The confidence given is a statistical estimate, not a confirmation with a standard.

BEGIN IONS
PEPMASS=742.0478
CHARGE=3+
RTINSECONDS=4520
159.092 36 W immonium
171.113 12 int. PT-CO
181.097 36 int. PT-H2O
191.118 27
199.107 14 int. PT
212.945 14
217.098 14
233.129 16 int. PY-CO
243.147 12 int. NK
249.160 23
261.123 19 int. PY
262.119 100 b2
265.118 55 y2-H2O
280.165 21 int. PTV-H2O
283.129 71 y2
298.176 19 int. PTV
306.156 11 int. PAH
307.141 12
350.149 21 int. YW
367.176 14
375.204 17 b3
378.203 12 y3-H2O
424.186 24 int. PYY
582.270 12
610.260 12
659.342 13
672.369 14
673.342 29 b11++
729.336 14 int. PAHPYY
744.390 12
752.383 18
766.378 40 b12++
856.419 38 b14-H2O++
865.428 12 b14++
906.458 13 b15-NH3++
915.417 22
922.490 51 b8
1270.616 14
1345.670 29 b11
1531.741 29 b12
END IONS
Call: FNINKPAHPYYWPTVIYT [90%]
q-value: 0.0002 | Source protein: alpha-L-fucosidase (DPMN_120771, A0A9D4GP93) | Protein positions: 475-492 | Measured neutral mass: 2223.122 Da | Residues the ladder does not order: F1-N2, N4-H8, P9-Y11, P13-T14, V15-I16, Y17-T18

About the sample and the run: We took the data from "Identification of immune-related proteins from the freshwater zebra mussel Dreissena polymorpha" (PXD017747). Taxonomy: Dreissena polymorpha. The protease here was trypsin. MS instrument: Q Exactive HF.